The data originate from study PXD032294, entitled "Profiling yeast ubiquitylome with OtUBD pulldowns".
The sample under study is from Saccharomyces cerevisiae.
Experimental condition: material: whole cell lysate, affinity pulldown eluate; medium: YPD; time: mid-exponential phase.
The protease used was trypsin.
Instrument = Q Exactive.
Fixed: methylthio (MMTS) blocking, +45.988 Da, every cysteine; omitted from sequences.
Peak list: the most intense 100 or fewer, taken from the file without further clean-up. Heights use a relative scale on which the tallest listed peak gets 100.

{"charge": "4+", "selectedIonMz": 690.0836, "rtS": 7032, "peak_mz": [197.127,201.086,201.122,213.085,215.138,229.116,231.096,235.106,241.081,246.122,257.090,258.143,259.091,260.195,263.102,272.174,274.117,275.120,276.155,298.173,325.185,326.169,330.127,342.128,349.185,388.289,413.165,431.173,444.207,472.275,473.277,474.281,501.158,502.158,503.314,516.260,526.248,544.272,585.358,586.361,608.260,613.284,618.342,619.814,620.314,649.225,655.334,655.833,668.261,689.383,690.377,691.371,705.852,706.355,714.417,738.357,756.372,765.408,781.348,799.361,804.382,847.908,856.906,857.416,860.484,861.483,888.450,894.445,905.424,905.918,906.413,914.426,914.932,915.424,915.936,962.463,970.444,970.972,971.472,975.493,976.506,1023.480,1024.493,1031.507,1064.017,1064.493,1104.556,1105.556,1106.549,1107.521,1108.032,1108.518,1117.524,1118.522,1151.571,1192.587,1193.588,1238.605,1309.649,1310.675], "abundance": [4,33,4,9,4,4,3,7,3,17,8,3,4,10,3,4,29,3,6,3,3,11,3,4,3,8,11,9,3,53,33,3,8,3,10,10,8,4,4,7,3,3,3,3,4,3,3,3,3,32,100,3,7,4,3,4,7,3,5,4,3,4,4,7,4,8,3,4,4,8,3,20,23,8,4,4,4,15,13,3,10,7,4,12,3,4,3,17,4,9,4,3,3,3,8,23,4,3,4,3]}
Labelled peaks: 201.09 is b2 | 260.20 is y2 | 330.13 is b3 | 388.29 is y3 | 413.17 is b4-H2O | 431.17 is b4 | 503.31 is y4 | 526.25 is b5-H2O | 613.28 is b6-H2O | 618.34 is y5 | 619.81 is y10(2+) | 620.31 is y10(2+)+i | 655.33 is y11(2+) | 655.83 is y11(2+)+i | 705.85 is y12(2+) | 706.36 is y12(2+)+i | 756.37 is y13(2+) | 765.41 is y6 | 799.36 is b7-H2O | 804.38 is y14-H2O(2+) | 847.91 is y15-H2O(2+) | 856.91 is y15(2+) | 894.45 is y7 | 905.42 is y16-H2O(2+) | 905.92 is y16-NH3(2+) | 906.41 is y16-NH3(2+)+i | 914.43 is y16(2+) | 914.93 is y16(2+)+i | 962.46 is y17-NH3(2+) | 970.97 is y17(2+) | 971.47 is y17(2+)+i | 1023.48 is y8 | 1064.02 is y18(2+) | 1107.52 is y19(2+) | 1108.03 is y19(2+)+i | 1151.57 is y9 | 1238.61 is y10 | 1309.65 is y11
Leading candidate: AEETISWLDSNTTASKEEFDDKLK
Estimated confidence: near certain, 99%
Modifications: none | Elemental formula: C119H185N29O46 | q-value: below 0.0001 | From protein: Heat shock protein SSA1 (SSA1, P10591) | Residues: 569-592 | Organism: Saccharomyces cerevisiae | Precursor neutral mass: 2756.305 Da